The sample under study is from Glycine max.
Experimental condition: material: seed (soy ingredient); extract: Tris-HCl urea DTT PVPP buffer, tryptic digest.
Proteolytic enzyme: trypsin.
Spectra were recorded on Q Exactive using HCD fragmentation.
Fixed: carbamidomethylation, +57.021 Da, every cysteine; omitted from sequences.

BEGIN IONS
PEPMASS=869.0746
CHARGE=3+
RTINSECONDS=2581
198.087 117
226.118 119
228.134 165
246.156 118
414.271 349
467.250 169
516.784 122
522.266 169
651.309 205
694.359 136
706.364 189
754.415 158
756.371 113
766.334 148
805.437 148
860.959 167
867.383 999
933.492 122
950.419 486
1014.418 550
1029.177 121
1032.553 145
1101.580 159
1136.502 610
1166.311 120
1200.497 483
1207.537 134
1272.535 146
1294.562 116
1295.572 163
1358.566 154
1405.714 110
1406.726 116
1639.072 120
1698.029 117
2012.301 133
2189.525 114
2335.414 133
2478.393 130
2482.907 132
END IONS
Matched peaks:
226.118	int PQ
228.134	int VQ
246.156	y2+
467.250	b8++
516.784	b9++
522.266	y4+
651.309	y5+
694.359	b13-H2O++
706.364	b6+
766.334	y6+
805.437	b7+
867.383	y7+
933.492	b8+
950.419	y8-CH4SO+
1014.418	y8+
1032.553	b9+
1101.580	b10-H2O+
1136.502	y9-CH4SO+
1200.497	y9+
1207.537	b21-NH3++
1294.562	y11-CH4SO+
1295.572	y11-CH4SO+ iso1
1358.566	y11+
1405.714	b13+
1406.726	b13+ iso1
Interpretation: FPQPHVVQVSQSAWM[Oxidation]TDEEFAR (almost certain, 99%)
Explained intensity: 74%; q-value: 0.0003